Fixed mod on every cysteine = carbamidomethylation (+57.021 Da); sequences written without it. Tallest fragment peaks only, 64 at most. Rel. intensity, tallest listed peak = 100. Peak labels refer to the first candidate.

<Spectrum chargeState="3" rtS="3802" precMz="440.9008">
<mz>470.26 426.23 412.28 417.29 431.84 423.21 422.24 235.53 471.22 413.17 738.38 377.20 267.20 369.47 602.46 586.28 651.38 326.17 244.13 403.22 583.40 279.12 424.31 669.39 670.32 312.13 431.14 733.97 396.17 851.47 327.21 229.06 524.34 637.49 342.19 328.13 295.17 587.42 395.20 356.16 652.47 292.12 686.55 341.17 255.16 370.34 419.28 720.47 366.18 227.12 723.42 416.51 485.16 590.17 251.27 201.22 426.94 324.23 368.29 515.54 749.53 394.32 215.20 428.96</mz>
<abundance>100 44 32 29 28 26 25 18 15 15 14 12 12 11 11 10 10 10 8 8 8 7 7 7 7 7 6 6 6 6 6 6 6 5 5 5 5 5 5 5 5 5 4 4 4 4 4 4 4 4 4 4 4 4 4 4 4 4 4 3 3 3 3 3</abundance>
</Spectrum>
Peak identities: y(2) at 244.13; b(5)++ at 326.17; y(3)-NH3 at 356.16; b(7)-H2O++ at 417.29; b(7)++ at 426.23; y(4) at 470.26; y(4) isotope at 471.22; y(5) at 583.40; b(5) at 651.38; b(5) isotope at 652.47; b(6) at 738.38; b(7) at 851.47
Possible identities:
  YKPDFSLPEPK [99%]
Modifications: none
Monoisotopic mass: 1319.6762 Da
Precursor mass error: +3.3 ppm
Bonds covered: 4 of 10
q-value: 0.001
Protein: succinate dehydrogenase (sdhA, Q1D6J1)
Protein positions: 562-572
Order taken from the database: Y1-F5, P8-E9, P10-K11

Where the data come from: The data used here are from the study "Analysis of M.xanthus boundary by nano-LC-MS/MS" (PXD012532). Species: Myxococcus xanthus DK 1622. Sample details: strain: DK1622; material: colony cells from interaction zone; medium: CTT agar (1.5%); pairing: wild type with wild type (non-boundary); genotype: wild type. Digested with trypsin. How were the spectra acquired? On LTQ Orbitrap Velos, using CID. MS2 resolution: low (0.5 m/z tolerance).